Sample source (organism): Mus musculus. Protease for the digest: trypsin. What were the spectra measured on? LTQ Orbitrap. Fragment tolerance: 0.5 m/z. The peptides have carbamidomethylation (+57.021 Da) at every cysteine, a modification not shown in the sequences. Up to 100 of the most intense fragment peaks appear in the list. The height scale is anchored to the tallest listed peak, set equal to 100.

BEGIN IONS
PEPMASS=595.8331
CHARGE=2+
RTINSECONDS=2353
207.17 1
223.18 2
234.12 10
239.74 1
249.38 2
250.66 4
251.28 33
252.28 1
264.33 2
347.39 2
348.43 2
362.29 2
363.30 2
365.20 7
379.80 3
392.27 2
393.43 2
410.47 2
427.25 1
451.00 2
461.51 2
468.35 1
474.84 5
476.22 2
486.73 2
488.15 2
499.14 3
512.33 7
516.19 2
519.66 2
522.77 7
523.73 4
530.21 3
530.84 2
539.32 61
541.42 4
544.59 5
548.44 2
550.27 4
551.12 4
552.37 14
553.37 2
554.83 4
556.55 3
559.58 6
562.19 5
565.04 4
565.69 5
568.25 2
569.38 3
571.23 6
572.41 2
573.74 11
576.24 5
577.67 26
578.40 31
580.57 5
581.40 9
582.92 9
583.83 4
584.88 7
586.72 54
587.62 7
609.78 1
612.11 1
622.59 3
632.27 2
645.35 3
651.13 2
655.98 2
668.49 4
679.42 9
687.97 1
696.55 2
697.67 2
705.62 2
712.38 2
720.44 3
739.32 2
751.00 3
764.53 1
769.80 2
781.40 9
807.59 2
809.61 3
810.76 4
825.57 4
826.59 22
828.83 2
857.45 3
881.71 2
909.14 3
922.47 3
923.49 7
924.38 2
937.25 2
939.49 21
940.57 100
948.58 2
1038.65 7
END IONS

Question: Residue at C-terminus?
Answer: K, that is, lysine.

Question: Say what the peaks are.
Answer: 679.42: y6, 826.59: y7, 940.57: y8, 539.32: y9++, 251.28: b2, 365.20: b3, 512.33: b4, 569.38: b5, 668.49: b6, 781.40: b7, 1038.65: b9, 392.27: y3-H2O, 922.47: y8-H2O, 923.49: y8-NH3, 234.12: b2-NH3, 552.37: b5-NH3, 586.72: precursor-H2O++, 553.37: b5-NH3 isotope, 924.38: y8-NH3 isotope

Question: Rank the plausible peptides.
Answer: {"IHNFGVIQEK[+6.0201]": "high"}

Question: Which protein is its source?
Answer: Very long-chain specific acyl-CoA dehydrogenase, mitochondrial (Acadvl, P50544), residues 374 to 383.